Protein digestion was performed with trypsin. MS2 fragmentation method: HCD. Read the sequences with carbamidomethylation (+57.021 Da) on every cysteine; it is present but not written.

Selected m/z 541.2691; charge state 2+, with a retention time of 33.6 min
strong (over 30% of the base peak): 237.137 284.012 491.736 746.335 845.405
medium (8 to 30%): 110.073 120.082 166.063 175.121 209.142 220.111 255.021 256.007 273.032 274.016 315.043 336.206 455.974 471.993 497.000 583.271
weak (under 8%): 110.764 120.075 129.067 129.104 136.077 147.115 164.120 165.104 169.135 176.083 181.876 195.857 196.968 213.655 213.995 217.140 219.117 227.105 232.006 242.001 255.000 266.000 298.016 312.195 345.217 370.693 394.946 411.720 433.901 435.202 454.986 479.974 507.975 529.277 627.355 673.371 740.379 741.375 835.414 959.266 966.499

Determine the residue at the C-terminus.
That is arginine (R).

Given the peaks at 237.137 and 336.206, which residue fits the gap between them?
A difference of 99.069 is observed; it matches valine (V), residue mass 99.068.

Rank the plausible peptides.
* VHVYMYNR (confident, 99%)

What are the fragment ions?
175.121 [y1], 583.271 [y4], 746.335 [y5], 845.405 [y6], 491.736 [y7²⁺], 237.137 [b2], 336.206 [b3], 435.202 [y3-NH3], 209.142 [a2], 110.073 [H immonium], 136.077 [Y immonium]